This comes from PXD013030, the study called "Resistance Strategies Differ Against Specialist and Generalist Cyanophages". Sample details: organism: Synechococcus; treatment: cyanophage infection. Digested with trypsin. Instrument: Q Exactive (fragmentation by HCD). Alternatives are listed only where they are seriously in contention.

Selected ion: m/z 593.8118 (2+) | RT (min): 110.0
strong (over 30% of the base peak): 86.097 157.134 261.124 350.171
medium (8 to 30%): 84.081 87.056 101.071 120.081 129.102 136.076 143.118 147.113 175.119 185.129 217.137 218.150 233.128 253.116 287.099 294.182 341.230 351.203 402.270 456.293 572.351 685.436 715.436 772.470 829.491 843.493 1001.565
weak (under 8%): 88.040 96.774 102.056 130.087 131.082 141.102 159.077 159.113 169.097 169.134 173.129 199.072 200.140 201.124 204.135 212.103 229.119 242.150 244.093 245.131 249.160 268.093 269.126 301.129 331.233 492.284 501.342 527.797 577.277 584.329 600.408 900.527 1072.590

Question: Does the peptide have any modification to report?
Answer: No, none to report.

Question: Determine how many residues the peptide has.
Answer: The peptide has 13 residues.

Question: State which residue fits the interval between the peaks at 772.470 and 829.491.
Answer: The gap comes to 57.021. The residue that fits is glycine (G), residue mass 57.021.

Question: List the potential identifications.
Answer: DGNAGSIGGLVAR
Estimated confidence: high, 99%

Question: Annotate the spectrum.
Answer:
86.097: Imm-L/I
87.056: Imm-N
88.040: a1
175.119: y1
287.099: b3
572.351: y6
685.436: y7
772.470: y8
829.491: y9
900.527: y10

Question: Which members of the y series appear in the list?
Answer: y1, y6, y7, y8, y9 and y10.

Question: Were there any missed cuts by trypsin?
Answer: No missed cleavages.